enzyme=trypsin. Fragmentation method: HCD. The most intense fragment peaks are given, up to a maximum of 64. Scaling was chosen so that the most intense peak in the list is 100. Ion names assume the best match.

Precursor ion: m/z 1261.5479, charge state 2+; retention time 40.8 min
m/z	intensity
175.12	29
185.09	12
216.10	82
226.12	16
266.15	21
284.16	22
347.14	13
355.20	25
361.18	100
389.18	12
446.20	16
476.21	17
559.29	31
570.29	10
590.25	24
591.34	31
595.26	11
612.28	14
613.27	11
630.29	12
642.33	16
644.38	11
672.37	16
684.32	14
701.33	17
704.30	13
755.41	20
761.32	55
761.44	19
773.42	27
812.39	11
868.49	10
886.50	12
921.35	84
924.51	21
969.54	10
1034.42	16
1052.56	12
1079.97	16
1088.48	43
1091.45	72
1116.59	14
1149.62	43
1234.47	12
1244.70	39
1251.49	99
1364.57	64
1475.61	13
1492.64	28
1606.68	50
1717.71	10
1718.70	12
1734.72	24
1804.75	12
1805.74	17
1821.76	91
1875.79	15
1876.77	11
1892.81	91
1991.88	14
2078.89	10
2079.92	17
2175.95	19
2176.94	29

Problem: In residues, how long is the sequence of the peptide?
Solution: 23 residues long.

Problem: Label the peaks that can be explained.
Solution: 175.12: y1, 185.09: int(PS), 216.10: b2, 266.15: int(PSV-18), 284.16: int(PSV), 347.14: b3, 355.20: int(PSVA), 361.18: y3, 476.21: y4, 570.29: int(PSVASQ), 590.25: y5, 612.28: b6-18, 613.27: b6-17, 630.29: b6, 701.33: b7, 704.30: y6, 761.32: y7, 921.35: y8, 1034.42: y9, 1079.97: y20-17^2, 1088.48: y20^2, 1091.45: y10, 1234.47: y11-17, 1251.49: y11, 1364.57: y12, 1475.61: y13-17, 1492.64: y13, 1606.68: y14, 1717.71: y15-17, 1734.72: y15, 1804.75: y16-17, 1805.74: y16-17 M+1, 1821.76: y16, 1875.79: y17-17, 1892.81: y17, 1991.88: y18, 2078.89: y19, 2175.95: y20, 2176.94: y20 M+1

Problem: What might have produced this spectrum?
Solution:
1. TNMPSVASQNQLC(+57.02)GLC(+57.02)GNNDGER (prob. 99%)